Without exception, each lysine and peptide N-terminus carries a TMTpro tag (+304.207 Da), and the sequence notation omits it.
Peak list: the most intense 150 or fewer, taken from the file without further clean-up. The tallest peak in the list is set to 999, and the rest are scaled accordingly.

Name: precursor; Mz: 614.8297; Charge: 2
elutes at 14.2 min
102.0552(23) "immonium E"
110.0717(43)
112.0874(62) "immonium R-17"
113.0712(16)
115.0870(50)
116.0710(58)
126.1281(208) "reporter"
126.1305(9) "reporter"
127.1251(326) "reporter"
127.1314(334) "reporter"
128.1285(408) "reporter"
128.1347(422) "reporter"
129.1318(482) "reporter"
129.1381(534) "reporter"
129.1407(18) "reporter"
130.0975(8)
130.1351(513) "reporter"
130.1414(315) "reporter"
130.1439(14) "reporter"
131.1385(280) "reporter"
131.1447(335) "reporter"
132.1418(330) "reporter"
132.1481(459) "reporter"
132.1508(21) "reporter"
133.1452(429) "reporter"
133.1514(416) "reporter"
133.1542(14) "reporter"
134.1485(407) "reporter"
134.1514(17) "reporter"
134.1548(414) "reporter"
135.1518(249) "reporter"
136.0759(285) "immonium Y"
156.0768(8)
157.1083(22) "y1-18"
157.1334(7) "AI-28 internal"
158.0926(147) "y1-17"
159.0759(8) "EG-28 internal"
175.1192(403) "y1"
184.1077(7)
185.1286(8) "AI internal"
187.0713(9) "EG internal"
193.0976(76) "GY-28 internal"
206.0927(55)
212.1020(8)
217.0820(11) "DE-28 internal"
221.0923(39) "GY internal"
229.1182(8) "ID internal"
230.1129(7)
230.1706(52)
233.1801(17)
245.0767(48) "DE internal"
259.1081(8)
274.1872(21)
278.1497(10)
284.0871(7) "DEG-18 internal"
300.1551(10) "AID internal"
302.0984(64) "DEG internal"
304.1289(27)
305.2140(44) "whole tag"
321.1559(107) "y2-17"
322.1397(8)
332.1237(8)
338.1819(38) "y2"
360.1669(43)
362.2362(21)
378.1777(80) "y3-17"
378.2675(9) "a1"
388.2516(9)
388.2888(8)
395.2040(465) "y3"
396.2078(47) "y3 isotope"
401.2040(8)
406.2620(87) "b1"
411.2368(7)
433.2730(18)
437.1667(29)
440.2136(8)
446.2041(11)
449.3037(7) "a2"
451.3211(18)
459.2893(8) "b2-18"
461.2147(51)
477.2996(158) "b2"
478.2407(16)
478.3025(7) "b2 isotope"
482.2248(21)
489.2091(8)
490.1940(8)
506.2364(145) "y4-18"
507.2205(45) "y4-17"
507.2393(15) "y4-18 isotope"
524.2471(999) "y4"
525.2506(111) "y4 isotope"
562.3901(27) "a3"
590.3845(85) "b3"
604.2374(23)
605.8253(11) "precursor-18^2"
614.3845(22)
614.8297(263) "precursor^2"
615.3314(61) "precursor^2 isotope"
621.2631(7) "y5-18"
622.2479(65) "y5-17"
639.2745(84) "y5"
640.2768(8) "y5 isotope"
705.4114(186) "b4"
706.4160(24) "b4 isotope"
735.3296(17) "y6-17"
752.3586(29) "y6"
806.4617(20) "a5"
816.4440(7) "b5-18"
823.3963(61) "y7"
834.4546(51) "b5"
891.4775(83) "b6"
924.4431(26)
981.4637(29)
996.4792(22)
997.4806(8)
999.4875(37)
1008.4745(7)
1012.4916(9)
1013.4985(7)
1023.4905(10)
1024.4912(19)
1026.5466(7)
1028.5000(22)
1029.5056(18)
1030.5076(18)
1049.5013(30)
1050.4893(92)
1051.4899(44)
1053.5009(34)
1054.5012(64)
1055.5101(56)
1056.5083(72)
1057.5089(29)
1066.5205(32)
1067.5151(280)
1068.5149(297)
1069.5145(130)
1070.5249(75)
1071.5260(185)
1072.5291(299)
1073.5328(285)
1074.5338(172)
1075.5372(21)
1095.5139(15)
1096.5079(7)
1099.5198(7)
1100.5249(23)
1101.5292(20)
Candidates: {"TAIDEGYR": "very strong, 99%"}
Elemental formula: C47[13C]7H86N12[15N]2O18
Monoisotopic mass: 1227.6420 Da
Precursor error: +2.3 ppm
Matched intensity: 78%
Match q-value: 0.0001
Protein: Aldo-keto reductase family 1 member D1 (Akr1d1, Q8VCX1)
Precursor neutral mass: 1227.645 Da

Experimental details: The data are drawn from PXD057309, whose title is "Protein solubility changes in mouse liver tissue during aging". Taxonomy: Mus musculus. Recorded for this sample: run type: fraction series; material: liver; fraction: 15. enzyme=trypsin. Spectra from Orbitrap Exploris 480, fragmentation method HCD.